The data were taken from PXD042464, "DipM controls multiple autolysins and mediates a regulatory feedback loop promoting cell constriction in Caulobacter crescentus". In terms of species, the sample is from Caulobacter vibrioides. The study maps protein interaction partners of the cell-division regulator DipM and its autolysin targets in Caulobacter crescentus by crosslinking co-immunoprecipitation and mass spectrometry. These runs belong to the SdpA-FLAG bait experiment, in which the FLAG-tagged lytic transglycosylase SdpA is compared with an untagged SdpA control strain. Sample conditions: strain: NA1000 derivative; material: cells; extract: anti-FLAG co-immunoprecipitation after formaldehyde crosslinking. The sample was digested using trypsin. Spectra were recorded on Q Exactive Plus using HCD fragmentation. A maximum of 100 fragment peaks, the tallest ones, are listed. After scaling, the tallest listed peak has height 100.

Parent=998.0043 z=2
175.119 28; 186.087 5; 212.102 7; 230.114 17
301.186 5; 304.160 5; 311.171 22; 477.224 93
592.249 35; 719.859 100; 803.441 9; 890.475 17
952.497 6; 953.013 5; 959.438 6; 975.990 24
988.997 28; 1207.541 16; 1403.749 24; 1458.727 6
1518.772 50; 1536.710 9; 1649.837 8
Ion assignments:
175.119	y1
477.224	y4
592.249	y5
719.859	y12(2+)
230.114	b3
1403.749	b13
1518.772	b14
959.438	y8-NH3
1207.541	y10-NH3
1536.710	y13-NH3
212.102	b3-H2O
311.171	b4-H2O
988.997	p-H2O(2+)
Candidate sequences: {"AASVIDTLTFLRDDAAC(cam)R": "90%"}
PTMs: carbamidomethylation on C17
Chemical formula: C84H139N25O29S
Monoisotopic mass: 1993.9891 Da
Matched intensity: 83%
Backbone bonds with an ion: 5 of 17
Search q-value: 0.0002
Observed mass: 1993.994 Da
Order not shown by the fragments: A1-S3, V4-D6, T7-D13, A15-C17